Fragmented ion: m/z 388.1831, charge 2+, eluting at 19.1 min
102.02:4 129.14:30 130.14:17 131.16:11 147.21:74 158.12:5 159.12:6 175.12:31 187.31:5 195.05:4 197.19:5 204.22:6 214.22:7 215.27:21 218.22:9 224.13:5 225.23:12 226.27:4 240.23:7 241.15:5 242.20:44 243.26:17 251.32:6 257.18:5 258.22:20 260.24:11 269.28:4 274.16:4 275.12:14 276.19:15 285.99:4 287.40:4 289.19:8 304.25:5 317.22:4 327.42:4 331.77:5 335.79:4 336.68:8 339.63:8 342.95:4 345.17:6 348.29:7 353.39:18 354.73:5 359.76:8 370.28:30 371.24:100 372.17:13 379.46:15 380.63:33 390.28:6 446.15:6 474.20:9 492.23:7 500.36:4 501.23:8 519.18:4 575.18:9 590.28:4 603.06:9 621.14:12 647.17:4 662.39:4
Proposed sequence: GAGAGGEEK
Estimated confidence: 0.99
Modified residues: none
Chemical formula: C30H50N10O14
Error: +1.1 ppm
Intensity explained: 40%
Order not shown by the fragments: none
Assigned peaks:
- b2, 129.14
- y1, 147.21
- a3, 158.12
- b4, 257.18
- y2-H2O, 258.22
- y5++, 260.24
- y2, 276.19
- y8++, 359.76
- b6, 371.24
- b6 isotope, 372.17
- p-H2O++, 379.46
- b7, 500.36
- y5-H2O, 501.23
- y6, 590.28

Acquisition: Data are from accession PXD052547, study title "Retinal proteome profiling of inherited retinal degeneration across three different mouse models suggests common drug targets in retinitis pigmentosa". Sampled organism(s): Mus musculus. Recorded for this sample: material: retina; genotype: RhoP23H/WT heterozygous; health: retinitis pigmentosa model (autosomal dominant). Digestion enzyme: trypsin. Instrument: Orbitrap Fusion Lumos; fragmentation: HCD. Low-resolution MS/MS; allow 0.5 m/z on fragment masses.